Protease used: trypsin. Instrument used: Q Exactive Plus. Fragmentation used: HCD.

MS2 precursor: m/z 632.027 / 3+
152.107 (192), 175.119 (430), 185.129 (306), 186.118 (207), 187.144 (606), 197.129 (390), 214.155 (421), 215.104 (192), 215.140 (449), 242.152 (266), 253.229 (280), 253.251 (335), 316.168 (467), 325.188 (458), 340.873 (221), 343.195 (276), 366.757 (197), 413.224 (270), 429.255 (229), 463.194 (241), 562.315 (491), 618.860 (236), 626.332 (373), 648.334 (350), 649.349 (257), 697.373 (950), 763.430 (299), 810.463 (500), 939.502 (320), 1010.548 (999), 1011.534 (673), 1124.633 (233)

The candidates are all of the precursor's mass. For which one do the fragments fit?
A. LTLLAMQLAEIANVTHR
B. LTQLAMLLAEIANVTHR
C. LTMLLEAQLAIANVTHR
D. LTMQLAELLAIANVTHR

It is B, LTQLAMLLAEIANVTHR. Ion types: b and y; matched: 9 for A, 11 for B, 6 for C and 7 for D.

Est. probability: 0.99
Fragment matches: y1 175.119; internal-LA 185.129; a2 187.144; b2-18 197.129; internal-QL-28 214.155; b2 215.140; internal-QL 242.152; internal-LAM 316.168; b3-18 325.188; b3 343.195; y3 413.224; internal-LAML 429.255; y10^2 562.315; y11^2 618.860; y5 626.332; y6 697.373; y7 810.463; y8 939.502; y9 1010.548